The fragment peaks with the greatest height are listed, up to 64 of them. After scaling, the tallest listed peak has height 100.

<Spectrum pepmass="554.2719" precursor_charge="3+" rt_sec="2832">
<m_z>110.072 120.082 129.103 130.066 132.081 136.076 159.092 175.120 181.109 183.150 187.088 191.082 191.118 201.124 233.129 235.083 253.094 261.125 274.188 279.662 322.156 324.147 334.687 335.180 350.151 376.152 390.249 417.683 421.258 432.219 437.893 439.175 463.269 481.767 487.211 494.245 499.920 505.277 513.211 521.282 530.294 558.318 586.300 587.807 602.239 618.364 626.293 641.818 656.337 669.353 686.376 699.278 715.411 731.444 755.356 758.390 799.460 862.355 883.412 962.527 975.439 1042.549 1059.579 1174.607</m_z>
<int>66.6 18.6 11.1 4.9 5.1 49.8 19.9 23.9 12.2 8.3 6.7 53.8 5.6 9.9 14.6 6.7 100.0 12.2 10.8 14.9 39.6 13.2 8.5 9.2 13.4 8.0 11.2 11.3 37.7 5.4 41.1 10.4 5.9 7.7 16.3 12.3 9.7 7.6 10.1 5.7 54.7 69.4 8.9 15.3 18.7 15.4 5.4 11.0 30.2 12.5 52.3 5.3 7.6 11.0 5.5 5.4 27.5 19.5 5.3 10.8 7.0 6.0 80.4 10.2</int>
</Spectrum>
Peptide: YWHDPYIQHFVR
Confidence in the match: secure
PTMs: none
Chemical formula: C81H105N21O18
Error: -0.5 ppm
Explained intensity: 78%
Bond coverage: 11 of 11
Neutral mass: 1659.794 Da
Order taken from the database: none
Peak identities: 110.072 imm. H, 120.082 imm. F, 136.076 imm. Y, 159.092 imm. W, 175.120 y1, 233.129 int. PY-28, 253.094 int. HD, 261.125 int. PY, 274.188 y2, 279.662 y4^2+, 322.156 a2, 324.147 int. WH, 335.180 y5-17^2+, 350.151 b2, 376.152 int. DPY, 421.258 y3, 437.893 y10^3+, 439.175 int. WHD, 481.767 y7^2+, 487.211 b3, 499.920 y11^3+, 513.211 int. HDPY, 530.294 y8^2+, 558.318 y4, 587.807 y9^2+, 602.239 b4, 656.337 y10^2+, 669.353 y5-17, 686.376 y5, 799.460 y6, 862.355 b6, 962.527 y7, 975.439 b7, 1042.549 y8-17, 1059.579 y8, 1174.607 y9

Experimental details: The sample material stems from Homo sapiens. The peptide ions were fragmented by HCD.